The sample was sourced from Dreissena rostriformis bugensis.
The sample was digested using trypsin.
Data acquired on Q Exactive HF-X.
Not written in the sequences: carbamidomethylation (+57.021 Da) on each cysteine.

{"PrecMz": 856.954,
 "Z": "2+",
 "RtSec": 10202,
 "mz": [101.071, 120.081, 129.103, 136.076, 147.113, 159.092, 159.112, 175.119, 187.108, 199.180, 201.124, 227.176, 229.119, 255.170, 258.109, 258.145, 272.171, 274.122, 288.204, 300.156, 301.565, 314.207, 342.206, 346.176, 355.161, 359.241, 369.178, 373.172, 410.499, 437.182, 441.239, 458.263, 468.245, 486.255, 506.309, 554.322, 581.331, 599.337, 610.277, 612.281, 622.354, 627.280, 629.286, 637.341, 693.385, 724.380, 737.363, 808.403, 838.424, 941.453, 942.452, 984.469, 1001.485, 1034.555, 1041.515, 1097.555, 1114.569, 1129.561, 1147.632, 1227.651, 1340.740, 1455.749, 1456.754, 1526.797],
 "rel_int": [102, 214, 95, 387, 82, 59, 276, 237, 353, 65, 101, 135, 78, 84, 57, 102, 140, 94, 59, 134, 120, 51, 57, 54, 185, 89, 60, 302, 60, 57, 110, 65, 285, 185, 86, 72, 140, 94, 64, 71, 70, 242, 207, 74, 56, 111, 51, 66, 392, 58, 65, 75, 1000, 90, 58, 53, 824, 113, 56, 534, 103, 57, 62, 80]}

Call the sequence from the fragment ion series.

Precursor: m/z 856.954; charge: 2+; neutral mass: 1711.893 Da.

y ladder from the C-terminus, baseline water + proton = 19.018:
y1 175.119: +156.101 = R
y2 288.204: +113.085 = L/I
y3 359.241: +71.037 = A
y4 506.309: +147.068 = F
y5 637.341: +131.032 = M
y6 724.380: +87.039 = S
y7 838.424: +114.044 = N
y8 1001.485: +163.061 = Y
y9 1114.569: +113.084 = L/I
y10 1227.651: +113.082 = L/I
y11 1340.740: +113.089 = L/I
y12 1455.749: +115.009 = D
y13 1526.797: +71.048 = A
From the end of the y ladder to the whole peptide (MH+): 186.10 = maybe S + V; order not shown

b ions, from the N-terminus, starting at a proton (1.007):
b2 187.108: +186.101 = maybe S + V; order not shown
b3 258.145: +71.037 = A
b4 373.172: +115.027 = D
b5 486.255: +113.083 = L/I
b6 599.337: +113.082 = L/I

The steps fix [186.101 Da]ADLLLYNSMFALR, where a mass stands for residues that they leave open. L = Leu or Ile.

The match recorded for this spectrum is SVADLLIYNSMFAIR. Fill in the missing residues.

The gap of 186.101 is SV, calculated 186.100.
The peptide's calculated mass is 1711.897 Da.

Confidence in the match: 99%
Annotated peaks: [(175.119, "y_1"), (288.204, "y_2"), (359.241, "y_3"), (506.309, "y_4"), (637.341, "y_5"), (724.380, "y_6"), (838.424, "y_7"), (1001.485, "y_8"), (1114.569, "y_9"), (1227.651, "y_10"), (1340.740, "y_11"), (1455.749, "y_12"), (1526.797, "y_13"), (187.108, "b_2"), (258.145, "b_3"), (373.172, "b_4"), (486.255, "b_5"), (599.337, "b_6"), (984.469, "y_8-NH3"), (1097.555, "y_9-NH3"), (355.161, "b_4-H2O"), (468.245, "b_5-H2O"), (581.331, "b_6-H2O"), (159.112, "a_2"), (458.263, "a_5"), (199.180, "internal-LL-CO"), (201.124, "internal-DL-CO"), (227.176, "internal-LL"), (229.119, "internal-DL"), (300.156, "internal-ADL"), (437.182, "internal-SMFA"), (120.081, "immonium F"), (136.076, "immonium Y"), (1456.754, "y_12 iso1")]